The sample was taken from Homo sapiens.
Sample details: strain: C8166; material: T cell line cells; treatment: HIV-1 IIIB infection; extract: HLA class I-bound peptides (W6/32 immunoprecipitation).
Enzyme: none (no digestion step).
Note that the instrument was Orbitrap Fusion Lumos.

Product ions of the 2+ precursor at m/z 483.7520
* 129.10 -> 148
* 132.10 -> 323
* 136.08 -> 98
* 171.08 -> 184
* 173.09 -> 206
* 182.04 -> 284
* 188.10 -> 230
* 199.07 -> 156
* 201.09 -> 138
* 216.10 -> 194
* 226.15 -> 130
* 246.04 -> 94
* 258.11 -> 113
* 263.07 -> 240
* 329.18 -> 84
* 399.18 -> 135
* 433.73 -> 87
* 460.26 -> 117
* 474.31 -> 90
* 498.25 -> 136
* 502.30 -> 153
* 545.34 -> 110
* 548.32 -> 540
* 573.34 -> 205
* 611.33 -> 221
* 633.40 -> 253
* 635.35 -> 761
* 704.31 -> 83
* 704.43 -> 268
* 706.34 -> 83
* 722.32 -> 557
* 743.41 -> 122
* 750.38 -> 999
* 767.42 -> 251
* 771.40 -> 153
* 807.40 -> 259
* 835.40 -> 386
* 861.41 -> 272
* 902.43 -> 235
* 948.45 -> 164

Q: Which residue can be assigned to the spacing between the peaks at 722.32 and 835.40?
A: With a residue mass of 113.08, leucine or isoleucine (L/I) matches the gap of 113.08.

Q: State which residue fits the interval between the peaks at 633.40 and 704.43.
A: Subtraction gives 71.03, which matches the residue mass of alanine (A) (71.04).

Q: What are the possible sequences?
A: DM(ox)APKYIL (99%)

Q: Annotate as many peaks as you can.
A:
- 132.10: y1
- 136.08: imm. Y
- 199.07: b2-64
- 263.07: b2
- 460.26: int(APKY)
- 502.30: int(PKYI)
- 633.40: y5
- 704.31: b6-18
- 704.43: y6
- 722.32: b6
- 771.40: b7-64
- 807.40: a7
- 835.40: b7

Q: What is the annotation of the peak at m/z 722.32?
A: The ion b6 gives the peak at m/z 722.32; it corresponds to the first 6 residues (DMAPKY), charge 1+.

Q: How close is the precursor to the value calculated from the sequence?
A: Compared with the calculated m/z (483.7519), the error amounts to +0.3 ppm.